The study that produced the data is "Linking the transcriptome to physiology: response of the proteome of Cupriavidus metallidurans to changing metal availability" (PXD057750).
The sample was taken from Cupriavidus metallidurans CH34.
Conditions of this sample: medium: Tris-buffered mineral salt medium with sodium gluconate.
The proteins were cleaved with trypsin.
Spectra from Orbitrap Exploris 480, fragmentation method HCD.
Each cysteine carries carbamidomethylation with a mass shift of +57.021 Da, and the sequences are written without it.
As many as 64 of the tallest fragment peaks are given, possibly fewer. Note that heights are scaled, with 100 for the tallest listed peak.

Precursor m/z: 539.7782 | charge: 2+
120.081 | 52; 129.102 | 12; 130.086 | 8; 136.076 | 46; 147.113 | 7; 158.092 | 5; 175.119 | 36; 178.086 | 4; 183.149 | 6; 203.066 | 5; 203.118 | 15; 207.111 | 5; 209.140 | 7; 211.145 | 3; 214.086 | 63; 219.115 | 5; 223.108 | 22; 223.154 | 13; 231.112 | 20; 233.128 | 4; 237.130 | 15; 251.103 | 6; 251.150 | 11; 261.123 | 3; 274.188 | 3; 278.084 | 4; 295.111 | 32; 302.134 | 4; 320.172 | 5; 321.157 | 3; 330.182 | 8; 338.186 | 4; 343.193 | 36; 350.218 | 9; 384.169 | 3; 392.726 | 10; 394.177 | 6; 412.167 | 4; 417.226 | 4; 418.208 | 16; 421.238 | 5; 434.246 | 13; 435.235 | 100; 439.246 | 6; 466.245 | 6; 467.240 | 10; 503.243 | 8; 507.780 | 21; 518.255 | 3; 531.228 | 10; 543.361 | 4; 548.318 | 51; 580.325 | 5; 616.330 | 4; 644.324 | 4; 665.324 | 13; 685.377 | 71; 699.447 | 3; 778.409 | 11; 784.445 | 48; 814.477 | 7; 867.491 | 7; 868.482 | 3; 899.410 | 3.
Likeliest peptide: FM[Oxidation]VHIPYR
How sure: 99%
Next best: none found
Modifications: oxidation on M2
Formula: C51H75N13O11S
Monoisotopic mass: 1077.5430 Da
Explained intensity: 71%
Bonds covered: 7 of 7
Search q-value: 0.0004
Source protein: Extra-cytoplasmic Solute Receptor protein (bug, Q1LR19)
Position in protein: 180-187
Protein's organism: Cupriavidus metallidurans
Residues whose order the peaks leave open: none
Explained peaks:
120.081 | 52 "F immonium"; 129.102 | 12 "none"; 130.086 | 8 "none"; 136.076 | 46 "Y immonium"; 147.113 | 7 "none"; 158.092 | 5 "y1-NH3"; 175.119 | 36 "y1"; 178.086 | 4 "none"; 183.149 | 6 "IP-CO internal"; 203.066 | 5 "none"; 203.118 | 15 "none"; 207.111 | 5 "none"; 209.140 | 7 "none"; 211.145 | 3 "IP internal"; 214.086 | 63 "none"; 219.115 | 5 "none"; 223.108 | 22 "none"; 223.154 | 13 "HI-CO internal"; 231.112 | 20 "b2-CH4SO"; 233.128 | 4 "PY-CO internal"; 237.130 | 15 "none"; 251.103 | 6 "none"; 251.150 | 11 "HI internal"; 261.123 | 3 "PY internal"; 274.188 | 3 "none"; 278.084 | 4 "none"; 295.111 | 32 "b2"; 302.134 | 4 "none"; 320.172 | 5 "y2-H2O"; 321.157 | 3 "y2-NH3"; 330.182 | 8 "b3-CH4SO"; 338.186 | 4 "y2"; 343.193 | 36 "y5²⁺"; 350.218 | 9 "VHI internal"; 384.169 | 3 "M[Oxidation]VH internal"; 392.726 | 10 "y6²⁺"; 394.177 | 6 "b3"; 412.167 | 4 "none"; 417.226 | 4 "y3-H2O"; 418.208 | 16 "y3-NH3"; 421.238 | 5 "none"; 434.246 | 13 "y7-CH4SO²⁺"; 435.235 | 100 "y3"; 439.246 | 6 "none"; 466.245 | 6 "y7²⁺"; 467.240 | 10 "b4-CH4SO"; 503.243 | 8 "none"; 507.780 | 21 "prec-CH4SO²⁺"; 518.255 | 3 "none"; 531.228 | 10 "none"; 543.361 | 4 "none"; 548.318 | 51 "y4"; 580.325 | 5 "b5-CH4SO"; 616.330 | 4 "a5"; 644.324 | 4 "b5"; 665.324 | 13 "none"; 685.377 | 71 "y5"; 699.447 | 3 "none"; 778.409 | 11 "none"; 784.445 | 48 "y6"; 814.477 | 7 "none"; 867.491 | 7 "none"; 868.482 | 3 "none"; 899.410 | 3 "none".